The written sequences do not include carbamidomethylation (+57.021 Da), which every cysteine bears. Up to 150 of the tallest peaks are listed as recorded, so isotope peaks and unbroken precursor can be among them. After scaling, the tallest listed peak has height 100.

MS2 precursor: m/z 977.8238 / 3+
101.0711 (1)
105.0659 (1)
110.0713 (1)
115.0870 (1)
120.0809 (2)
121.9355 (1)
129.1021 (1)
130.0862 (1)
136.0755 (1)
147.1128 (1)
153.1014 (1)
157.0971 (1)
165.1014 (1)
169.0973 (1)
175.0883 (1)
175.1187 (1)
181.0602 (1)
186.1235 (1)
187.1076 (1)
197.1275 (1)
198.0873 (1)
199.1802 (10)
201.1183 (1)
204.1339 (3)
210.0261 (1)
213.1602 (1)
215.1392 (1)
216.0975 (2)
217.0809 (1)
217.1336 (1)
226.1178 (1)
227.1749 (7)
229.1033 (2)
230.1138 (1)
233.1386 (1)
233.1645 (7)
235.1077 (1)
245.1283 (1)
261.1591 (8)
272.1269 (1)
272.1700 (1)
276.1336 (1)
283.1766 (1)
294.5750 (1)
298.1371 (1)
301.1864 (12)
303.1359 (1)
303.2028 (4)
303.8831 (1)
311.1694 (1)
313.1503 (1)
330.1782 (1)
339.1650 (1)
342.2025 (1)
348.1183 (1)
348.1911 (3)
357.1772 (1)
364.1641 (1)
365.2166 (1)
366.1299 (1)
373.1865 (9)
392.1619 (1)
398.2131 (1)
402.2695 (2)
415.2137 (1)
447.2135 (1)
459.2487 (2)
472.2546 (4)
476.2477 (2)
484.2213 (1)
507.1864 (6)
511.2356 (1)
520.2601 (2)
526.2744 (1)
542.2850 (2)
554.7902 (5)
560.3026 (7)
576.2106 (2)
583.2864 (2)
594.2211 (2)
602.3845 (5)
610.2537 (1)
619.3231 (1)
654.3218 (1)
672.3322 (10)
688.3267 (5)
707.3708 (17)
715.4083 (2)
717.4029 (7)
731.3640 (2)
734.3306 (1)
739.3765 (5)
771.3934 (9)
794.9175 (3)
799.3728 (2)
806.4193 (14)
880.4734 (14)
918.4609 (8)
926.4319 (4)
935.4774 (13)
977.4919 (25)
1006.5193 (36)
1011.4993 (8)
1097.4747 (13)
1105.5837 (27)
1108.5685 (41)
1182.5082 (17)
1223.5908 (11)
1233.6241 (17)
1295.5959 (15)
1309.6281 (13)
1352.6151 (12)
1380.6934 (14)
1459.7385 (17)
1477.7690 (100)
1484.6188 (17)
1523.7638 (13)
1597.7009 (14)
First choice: IIIDTNNNPEHFLTSNPMYDSLVVGK [90%]
Modified residues: none
Error: +0.4 ppm
Backbone bonds with an ion: 12 of 25
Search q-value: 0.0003
Measured neutral mass: 2930.450 Da
Residues whose order the peaks leave open: I3-F12, L13-T14, S15-N16, S21-L22
Peak annotations: 110.07: imm(H), 120.08: imm(F), 129.10: y1-H2O, 130.09: y1-NH3, 136.08: imm(Y), 147.11: y1, 186.12: y2-H2O, 187.11: y2-NH3, 199.18: a2, 204.13: y2, 227.17: b2, 303.20: y3, 342.20: internal-IID, 348.12: internal-YDS-H2O, 366.13: internal-YDS, 392.16: internal-PMY, 402.27: y4, 415.21: internal-DSLV, 507.19: internal-PMYD, 554.79: y10++, 594.22: internal-PMYDS, 602.38: y6, 717.40: y7, 880.47: y8, 1011.50: y9, 1108.57: y10, 1309.63: y12, 1523.76: y14

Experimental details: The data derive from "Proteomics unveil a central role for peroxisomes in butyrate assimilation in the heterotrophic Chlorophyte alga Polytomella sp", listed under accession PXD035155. Organism of origin: Polytomella sp. SAG 198.80. Experimental condition: strain: SAG 198.80; material: cells; medium: HBP medium with butyrate (1 gC/L); time: exponential growth phase. Digestion of the proteins employed trypsin. Instrument = Q Exactive HF.